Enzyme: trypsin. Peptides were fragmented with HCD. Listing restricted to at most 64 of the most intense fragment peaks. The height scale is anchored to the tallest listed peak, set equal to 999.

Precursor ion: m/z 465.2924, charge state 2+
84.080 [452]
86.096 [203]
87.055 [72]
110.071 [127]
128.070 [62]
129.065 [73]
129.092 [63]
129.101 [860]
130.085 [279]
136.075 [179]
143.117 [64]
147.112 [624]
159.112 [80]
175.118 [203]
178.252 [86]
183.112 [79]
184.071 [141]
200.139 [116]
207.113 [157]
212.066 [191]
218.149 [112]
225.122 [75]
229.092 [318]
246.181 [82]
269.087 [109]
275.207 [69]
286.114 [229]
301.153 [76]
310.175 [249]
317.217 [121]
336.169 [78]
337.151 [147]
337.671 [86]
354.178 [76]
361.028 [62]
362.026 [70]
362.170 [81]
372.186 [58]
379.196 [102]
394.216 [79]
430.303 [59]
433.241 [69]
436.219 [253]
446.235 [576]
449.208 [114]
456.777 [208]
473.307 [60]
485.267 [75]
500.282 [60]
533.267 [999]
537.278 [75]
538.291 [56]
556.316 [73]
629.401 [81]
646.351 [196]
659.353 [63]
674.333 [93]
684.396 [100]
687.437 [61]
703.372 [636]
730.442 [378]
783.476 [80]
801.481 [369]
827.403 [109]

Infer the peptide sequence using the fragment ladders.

Precursor (2+) at m/z 465.2924: neutral mass 928.570 Da.

The y series is read from the C-terminus and starts from water plus a proton (19.018):
y1 147.112: +128.094 = K
y2 246.181: +99.069 = V
y3 317.217: +71.036 = A
y4 430.303: +113.086 = L/I
y6 629.401: +199.098 = a mass that would fit A + Q
y7 730.442: +101.041 = T
y8 801.481: +71.039 = A
Subtract the last y ion from the whole peptide (MH+): 128.10 = K

b fragments, read from the N-terminus, starting with one proton (1.007):
b2 200.139: +199.132 = a mass that would fit A + K
b ion 500.282: +300.143 = an unassigned stretch
b ion 684.396: +184.114 = a mass that would fit A + L/I
b ion 783.476: +99.080 = V
How far from the last b ion to MH+ minus water? 128.09 = K

Result: KAT[199.098 Da]LAVK, incomplete where a mass is shown. Read L as L or I.

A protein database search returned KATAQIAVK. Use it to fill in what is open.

199.098: AQ, 199.096 by calculation
The peptide's calculated mass is 928.571 Da.

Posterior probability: 99%
Ion assignments:
m/z 84.080: imm K-NH3
m/z 86.096: imm L/I
m/z 129.101: y1-H2O
m/z 130.085: y1-NH3
m/z 147.112: y1
m/z 183.112: b2-NH3
m/z 200.139: b2
m/z 246.181: y2
m/z 317.217: y3
m/z 372.186: int ATAQ
m/z 430.303: y4
m/z 456.777: parent-NH3++
m/z 500.282: b5
m/z 629.401: y6
m/z 684.396: b7
m/z 730.442: y7
m/z 783.476: b8
m/z 801.481: y8
Further peaks fit a co-eluting peptide: NNGISPSSR, charge 2, m/z 466.23; its peaks: y1 175.118, b2 229.092, b3 286.114, y4 446.235, y5 533.267, y6 646.351, y7 703.372